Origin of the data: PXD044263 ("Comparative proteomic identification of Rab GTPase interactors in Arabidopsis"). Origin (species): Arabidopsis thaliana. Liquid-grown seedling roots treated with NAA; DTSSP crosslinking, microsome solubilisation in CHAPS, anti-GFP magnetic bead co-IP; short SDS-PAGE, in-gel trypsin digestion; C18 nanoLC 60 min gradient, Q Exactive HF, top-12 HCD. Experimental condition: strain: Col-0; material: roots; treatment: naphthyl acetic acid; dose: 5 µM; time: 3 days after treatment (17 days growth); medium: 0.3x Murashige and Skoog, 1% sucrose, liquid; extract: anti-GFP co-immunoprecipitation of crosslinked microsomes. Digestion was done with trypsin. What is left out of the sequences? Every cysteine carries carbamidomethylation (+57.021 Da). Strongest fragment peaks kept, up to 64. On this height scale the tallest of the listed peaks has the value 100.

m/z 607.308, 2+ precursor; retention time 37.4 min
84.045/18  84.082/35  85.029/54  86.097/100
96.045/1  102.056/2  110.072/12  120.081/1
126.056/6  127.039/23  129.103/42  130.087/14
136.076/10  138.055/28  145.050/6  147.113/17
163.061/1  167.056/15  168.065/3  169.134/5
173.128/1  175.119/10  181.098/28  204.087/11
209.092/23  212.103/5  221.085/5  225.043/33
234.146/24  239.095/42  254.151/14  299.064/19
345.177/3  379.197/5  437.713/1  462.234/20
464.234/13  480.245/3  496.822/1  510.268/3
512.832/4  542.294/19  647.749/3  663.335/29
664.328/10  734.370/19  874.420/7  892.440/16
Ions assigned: 84.045 is a1, 84.082 is Imm-K-NH3, 86.097 is Imm-L/I, 102.056 is Imm-E, 129.103 is y1-H2O, 130.087 is y1-NH3, 147.113 is y1, 181.098 is a2, 209.092 is b2, 234.146 is y2, 345.177 is y3-H2O, 379.197 is b4, 437.713 is y9-H2O²⁺, 462.234 is b5-H2O, 464.234 is y4, 480.245 is b5, 663.335 is y6, 734.370 is y7, 874.420 is y9-H2O, 892.440 is y9
Sequences that fit:
- (-17.03)-QPIGTAAQTESK | 0.99
Molecular formula: C51H84N14O20
Cleavages seen: 8 of 11
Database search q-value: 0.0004
Protein match: Probable aquaporin PIP1-5 (PIP1-5, Q8LAA6)
Taxon: Arabidopsis thaliana
Neutral mass: 1212.601 Da
Stretches of unproven order: Q1-P2, A7-Q8, T9-E10